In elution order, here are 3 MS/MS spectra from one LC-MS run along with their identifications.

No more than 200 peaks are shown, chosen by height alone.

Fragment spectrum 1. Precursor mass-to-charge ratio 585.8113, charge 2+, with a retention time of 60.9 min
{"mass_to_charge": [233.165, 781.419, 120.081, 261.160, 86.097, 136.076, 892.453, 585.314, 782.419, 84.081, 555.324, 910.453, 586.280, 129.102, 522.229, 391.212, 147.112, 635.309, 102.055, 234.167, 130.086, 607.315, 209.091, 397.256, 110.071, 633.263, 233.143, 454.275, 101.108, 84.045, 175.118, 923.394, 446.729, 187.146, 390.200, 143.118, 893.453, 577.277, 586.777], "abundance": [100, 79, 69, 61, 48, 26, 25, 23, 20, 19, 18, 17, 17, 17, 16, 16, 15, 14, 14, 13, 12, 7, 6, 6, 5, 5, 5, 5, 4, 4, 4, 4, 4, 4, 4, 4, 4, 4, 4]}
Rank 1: FLEPETGHIK
Estimated probability: 99%
Not ruled out: none
Monoisotopic mass: 1169.6081 Da
Protein match: ATP-dependent bile acid permease (YBT1, P32386)
Position in protein: 1431-1440
Peak assignments: immonium E-H2O at 84.045 | immonium K-NH3 at 84.081 | immonium L/I at 86.097 | immonium K at 101.108 | immonium E at 102.055 | immonium H at 110.071 | immonium F at 120.081 | y1-H2O at 129.102 | y1-NH3 at 130.086 | y1 at 147.112 | a2 at 233.165 | a2 13C at 234.167 | b2 at 261.160 | b3 at 390.200 | y7²⁺ at 391.212 | y3 at 397.256 | y8-H2O²⁺ at 446.729 | y4 at 454.275 | int PETGH at 522.229 | y5 at 555.324 | int PETGHI at 635.309 | y7 at 781.419 | y7 13C at 782.419 | y8-H2O at 892.453 | y8-H2O 13C at 893.453 | y8 at 910.453

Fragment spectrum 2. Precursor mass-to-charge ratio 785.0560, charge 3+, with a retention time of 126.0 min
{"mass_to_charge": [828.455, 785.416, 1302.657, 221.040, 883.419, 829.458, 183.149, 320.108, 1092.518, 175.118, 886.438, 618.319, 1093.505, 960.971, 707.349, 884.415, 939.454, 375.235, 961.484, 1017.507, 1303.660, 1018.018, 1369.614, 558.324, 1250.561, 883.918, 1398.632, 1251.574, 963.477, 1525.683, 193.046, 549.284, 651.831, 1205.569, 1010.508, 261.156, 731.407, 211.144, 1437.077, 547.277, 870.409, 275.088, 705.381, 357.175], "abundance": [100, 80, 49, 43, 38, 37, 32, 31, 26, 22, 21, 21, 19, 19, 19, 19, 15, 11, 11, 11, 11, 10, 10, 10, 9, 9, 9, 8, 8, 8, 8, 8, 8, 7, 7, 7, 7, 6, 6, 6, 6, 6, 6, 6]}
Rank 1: C(mmts)AVLYDRPASQFQPLAGDISR
Estimated probability: 99%
Not ruled out: none
Monoisotopic mass: 2352.1355 Da
Protein match: Chitobiosyldiphosphodolichol beta-mannosyltransferase (ALG1, P16661)
Position in protein: 221-241
Peak assignments: y1 at 175.118 | int PL-CO at 183.149 | a2 at 193.046 | int PL at 211.144 | b2 at 221.040 | b3 at 320.108 | int LAGD at 357.175 | y3 at 375.235 | y5 at 547.277 | y6 at 618.319 | y7 at 731.407 | y8 at 828.455 | y8 13C at 829.458 | y17²⁺ at 960.971 | b11 at 1250.561 | b11 13C at 1251.574 | b13 at 1525.683

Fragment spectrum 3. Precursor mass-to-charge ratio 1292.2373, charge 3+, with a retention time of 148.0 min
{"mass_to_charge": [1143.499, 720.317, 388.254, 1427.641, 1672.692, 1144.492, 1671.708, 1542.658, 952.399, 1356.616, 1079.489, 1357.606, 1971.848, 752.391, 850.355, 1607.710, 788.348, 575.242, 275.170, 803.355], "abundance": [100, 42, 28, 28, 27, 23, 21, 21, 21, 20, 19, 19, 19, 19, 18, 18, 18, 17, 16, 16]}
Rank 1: AYEENLFSYNPDAYQVEGIEDANVDEM(ox)SNYLQK
Estimated probability: 90%
Not ruled out: none
Monoisotopic mass: 3873.6840 Da
Protein match: Clustered mitochondria protein 1 (CLU1, Q03690)
Position in protein: 640-672
Peak assignments: y2 at 275.170 | y3 at 388.254 | int PDAYQ at 575.242 | b6 at 720.317 | y6 at 752.391 | b7-NH3 at 850.355 | y9-CH4SO at 1079.489 | y9 at 1143.499 | y9 13C at 1144.492 | y11 at 1356.616 | y12 at 1427.641 | y13 at 1542.658 | y14-CH4SO at 1607.710 | y14 at 1671.708

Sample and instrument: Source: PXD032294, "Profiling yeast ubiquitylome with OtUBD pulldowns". The sample comes from Saccharomyces cerevisiae. Experimental condition: material: whole cell lysate, affinity pulldown eluate; medium: YPD; time: mid-exponential phase. The digestion used trypsin. Instrument = Q Exactive.